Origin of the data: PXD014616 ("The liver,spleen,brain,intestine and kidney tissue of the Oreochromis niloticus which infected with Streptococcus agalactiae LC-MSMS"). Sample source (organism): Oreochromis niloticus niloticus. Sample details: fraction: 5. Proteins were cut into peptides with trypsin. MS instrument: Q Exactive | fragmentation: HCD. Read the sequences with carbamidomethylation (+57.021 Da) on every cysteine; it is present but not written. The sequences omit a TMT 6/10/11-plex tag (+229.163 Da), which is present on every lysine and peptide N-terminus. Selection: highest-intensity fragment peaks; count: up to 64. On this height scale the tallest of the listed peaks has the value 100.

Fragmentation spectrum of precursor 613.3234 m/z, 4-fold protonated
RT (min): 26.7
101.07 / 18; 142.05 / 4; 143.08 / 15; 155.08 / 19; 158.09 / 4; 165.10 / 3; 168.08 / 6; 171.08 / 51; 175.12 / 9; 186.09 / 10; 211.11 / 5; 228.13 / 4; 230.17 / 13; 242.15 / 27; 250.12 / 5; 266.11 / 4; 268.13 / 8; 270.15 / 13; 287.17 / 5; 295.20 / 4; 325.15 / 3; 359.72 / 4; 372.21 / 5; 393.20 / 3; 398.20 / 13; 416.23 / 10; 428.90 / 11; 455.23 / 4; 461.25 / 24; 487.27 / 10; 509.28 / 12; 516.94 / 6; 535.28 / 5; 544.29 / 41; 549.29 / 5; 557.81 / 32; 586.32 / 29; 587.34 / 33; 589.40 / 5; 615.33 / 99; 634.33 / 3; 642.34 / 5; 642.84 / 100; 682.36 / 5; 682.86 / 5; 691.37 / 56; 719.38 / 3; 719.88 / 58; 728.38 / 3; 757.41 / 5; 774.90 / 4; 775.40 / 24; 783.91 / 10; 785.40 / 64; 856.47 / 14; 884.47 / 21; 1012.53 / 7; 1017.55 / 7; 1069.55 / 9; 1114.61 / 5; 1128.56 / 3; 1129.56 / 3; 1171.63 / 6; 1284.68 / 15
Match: GEAGAP(+15.99)GVQGPP(+15.99)GPP(+15.99)GEEGKR
Match confidence: more likely than not
Measured neutral mass: 2449.264 Da
Peak identities: y10²⁺ at 642.84, b5 at 615.33, b7 at 785.40, y12²⁺ at 719.88, y11²⁺ at 691.37, int. P(+15.99)G at 171.08, b4 at 544.29, a5 at 587.34, y8²⁺ at 557.81, y9²⁺ at 586.32, y13-NH3²⁺ at 775.40, y11³⁺ at 461.25, b8 at 884.47, int. GP at 155.08, Q immonium at 101.07, y10 at 1284.68, int. P(+15.99)G-CO at 143.08, a8 at 856.47, int. P(+15.99)GV at 270.15, int. P(+15.99)GVQ at 398.20, intact tag at 230.17, y7²⁺ at 509.28, y10³⁺ at 428.90, y13²⁺ at 783.91, b2 at 416.23, int. QG at 186.09, b3 at 487.27, y1 at 175.12, b10 at 1069.55, int. GPP(+15.99) at 268.13, y7 at 1017.55, b9 at 1012.53, y9 at 1171.63, y3 at 589.40, y8-NH3²⁺ at 549.29, int. PP(+15.99) at 211.11, y11-NH3²⁺ at 682.86, y11-H2O²⁺ at 682.36, y8 at 1114.61, y8³⁺ at 372.21, a7 at 757.41, y13-H2O²⁺ at 774.90, y4²⁺ at 359.72, int. P(+15.99)GVQG at 455.23, y1-NH3 at 158.09, int. VQ at 228.13, y3²⁺ at 295.20, y10-NH3²⁺ at 634.33, b6 at 728.38, int. GPP(+15.99)G at 325.15